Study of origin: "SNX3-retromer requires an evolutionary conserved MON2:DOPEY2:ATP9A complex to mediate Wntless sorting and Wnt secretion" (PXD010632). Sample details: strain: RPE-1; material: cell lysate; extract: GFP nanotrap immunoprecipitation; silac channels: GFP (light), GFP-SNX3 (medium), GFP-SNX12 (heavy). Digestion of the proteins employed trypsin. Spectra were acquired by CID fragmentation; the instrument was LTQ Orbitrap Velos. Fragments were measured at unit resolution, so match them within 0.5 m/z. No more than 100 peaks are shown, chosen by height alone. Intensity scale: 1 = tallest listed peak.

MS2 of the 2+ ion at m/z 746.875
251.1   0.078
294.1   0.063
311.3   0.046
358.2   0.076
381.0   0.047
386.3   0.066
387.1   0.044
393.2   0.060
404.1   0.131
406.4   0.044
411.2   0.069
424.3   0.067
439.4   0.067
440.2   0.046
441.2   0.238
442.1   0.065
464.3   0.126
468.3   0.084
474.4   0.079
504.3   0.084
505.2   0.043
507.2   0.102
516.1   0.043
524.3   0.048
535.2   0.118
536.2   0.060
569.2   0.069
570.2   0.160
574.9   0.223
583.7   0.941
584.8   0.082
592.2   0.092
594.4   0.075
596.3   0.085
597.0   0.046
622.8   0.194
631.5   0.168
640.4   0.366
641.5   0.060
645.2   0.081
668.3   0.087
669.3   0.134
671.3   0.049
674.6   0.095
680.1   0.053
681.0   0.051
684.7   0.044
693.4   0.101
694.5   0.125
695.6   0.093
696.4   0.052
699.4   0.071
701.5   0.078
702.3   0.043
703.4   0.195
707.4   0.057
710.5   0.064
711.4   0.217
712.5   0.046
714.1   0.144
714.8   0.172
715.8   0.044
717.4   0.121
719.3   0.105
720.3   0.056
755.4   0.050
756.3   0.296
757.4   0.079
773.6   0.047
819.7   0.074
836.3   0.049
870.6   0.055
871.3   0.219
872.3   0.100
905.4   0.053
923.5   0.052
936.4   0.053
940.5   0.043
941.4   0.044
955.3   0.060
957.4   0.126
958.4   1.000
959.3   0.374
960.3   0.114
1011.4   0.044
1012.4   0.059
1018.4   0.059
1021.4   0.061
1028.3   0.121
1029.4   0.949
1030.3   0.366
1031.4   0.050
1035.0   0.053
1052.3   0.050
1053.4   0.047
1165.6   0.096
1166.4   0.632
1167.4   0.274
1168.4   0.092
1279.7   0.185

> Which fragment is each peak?
958.4 is y9, 1029.4 is y10, 583.7 is y11²⁺, 1166.4 is y11, 959.3 is y9 isotope, 640.4 is y12²⁺, 1030.3 is y10 isotope, 756.3 is y7, 1167.4 is y11 isotope, 441.2 is y4, 871.3 is y8, 1279.7 is y12, 570.2 is y5, 669.3 is y6, 464.3 is b4, 535.2 is b5, 719.3 is b7-H2O, 507.2 is a5, 872.3 is y8 isotope, 757.4 is y7 isotope, 594.4 is a6, 442.1 is y4 isotope, 1012.4 is y10-NH3, 905.4 is b9-H2O, 923.5 is b9, 1052.3 is b10, 941.4 is y9-NH3, 1011.4 is y10-H2O, 940.5 is y9-H2O

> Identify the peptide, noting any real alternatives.
1. NVIHASDSVEGAQR[+10.0083]: confident, 99%

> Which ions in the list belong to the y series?
y4, y5, y6, y7, y8, y9, y10, y11 and y12.

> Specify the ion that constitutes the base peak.
What appears at m/z 958.4 is y9, namely the last 9 residues (SDSVEGAQR), charge 1+.